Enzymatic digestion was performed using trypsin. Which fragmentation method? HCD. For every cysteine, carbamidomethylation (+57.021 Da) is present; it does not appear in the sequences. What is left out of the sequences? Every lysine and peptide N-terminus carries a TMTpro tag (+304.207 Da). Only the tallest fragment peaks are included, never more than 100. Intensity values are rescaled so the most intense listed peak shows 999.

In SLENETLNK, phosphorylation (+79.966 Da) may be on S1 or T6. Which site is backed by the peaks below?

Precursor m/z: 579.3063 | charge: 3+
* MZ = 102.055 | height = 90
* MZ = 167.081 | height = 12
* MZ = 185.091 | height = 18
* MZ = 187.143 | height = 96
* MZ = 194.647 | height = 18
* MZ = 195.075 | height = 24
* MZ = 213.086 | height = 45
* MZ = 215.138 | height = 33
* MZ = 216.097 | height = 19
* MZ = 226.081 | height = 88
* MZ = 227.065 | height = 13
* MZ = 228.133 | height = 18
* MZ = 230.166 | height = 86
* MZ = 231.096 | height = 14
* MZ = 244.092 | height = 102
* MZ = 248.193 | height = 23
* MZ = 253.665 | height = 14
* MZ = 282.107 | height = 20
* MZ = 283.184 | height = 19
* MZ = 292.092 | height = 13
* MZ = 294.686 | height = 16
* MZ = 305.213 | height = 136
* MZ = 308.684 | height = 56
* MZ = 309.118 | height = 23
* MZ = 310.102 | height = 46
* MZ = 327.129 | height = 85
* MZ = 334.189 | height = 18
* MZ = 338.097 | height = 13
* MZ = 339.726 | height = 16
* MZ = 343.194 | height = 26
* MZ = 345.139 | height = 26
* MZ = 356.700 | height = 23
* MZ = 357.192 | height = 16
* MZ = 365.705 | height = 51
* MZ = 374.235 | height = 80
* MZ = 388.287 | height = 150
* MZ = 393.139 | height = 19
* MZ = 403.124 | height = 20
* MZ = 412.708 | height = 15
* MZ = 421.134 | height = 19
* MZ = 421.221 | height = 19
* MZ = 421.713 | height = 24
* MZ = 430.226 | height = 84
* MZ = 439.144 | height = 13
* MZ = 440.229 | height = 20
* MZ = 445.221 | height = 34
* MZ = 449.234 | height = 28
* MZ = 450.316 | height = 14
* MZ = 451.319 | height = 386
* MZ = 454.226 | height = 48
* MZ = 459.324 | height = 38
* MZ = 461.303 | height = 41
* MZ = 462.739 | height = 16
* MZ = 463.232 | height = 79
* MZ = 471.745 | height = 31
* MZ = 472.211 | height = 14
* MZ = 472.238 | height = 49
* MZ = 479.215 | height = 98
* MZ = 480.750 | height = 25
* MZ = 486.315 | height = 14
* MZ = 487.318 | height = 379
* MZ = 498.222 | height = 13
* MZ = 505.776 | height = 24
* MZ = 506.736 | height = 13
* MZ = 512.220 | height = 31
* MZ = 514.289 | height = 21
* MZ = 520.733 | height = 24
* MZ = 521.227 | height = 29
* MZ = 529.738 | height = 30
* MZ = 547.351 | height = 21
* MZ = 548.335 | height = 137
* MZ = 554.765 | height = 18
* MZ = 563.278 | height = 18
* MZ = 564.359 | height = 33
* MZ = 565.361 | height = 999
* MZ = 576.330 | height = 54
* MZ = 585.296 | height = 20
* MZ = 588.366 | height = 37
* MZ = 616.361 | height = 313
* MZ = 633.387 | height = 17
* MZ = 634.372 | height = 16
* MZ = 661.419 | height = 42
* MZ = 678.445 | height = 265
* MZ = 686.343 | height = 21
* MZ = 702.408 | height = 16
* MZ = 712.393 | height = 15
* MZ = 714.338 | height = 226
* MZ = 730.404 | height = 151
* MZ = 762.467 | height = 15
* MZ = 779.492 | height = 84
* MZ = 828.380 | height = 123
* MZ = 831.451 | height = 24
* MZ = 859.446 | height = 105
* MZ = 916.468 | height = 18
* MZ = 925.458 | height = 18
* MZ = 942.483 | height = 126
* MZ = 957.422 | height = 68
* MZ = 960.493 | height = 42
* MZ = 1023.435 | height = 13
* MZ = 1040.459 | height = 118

Site assignment: S1 (S[Phospho]LENETLNK). With the modification on S1 there is a fit to b3 at 714.338, y4 at 779.492 and b4 at 828.380; with it on T6 there is not.

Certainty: near certain, 99%
Annotation:
| m/z | ion |
|---|---|
| 565.361 | y2 |
| 451.319 | y1 |
| 487.318 | b2-H3PO4 |
| 616.361 | b3-H3PO4 |
| 678.445 | y3 |
| 714.338 | b3 |
| 730.404 | b4-H3PO4 |
| 548.335 | y2-NH3 |
| 305.213 | tag ion |
| 828.380 | b4 |
| 1040.459 | b6-H2O |
| 859.446 | b5-H3PO4 |
| 244.092 | int. EN |
| 187.143 | int. TL-CO |
| 102.055 | Imm-E |
| 226.081 | int. EN-H2O |
| 327.129 | int. NET-H2O |
| 779.492 | y4 |
| 957.422 | b5 |
| 213.086 | int. ET-H2O |
| 960.493 | b6-H3PO4 |
| 661.419 | y3-NH3 |
| 215.138 | int. TL |
| 345.139 | int. NET |
| 686.343 | a3 |
| 547.351 | y2-H2O |
| 585.296 | b2 |
| 216.097 | int. EN-CO |
| 283.184 | y2²⁺ |
| 228.133 | int. LN |
| 339.726 | y3²⁺ |
| 762.467 | y4-NH3 |
| 472.211 | b1 |
| 231.096 | int. ET |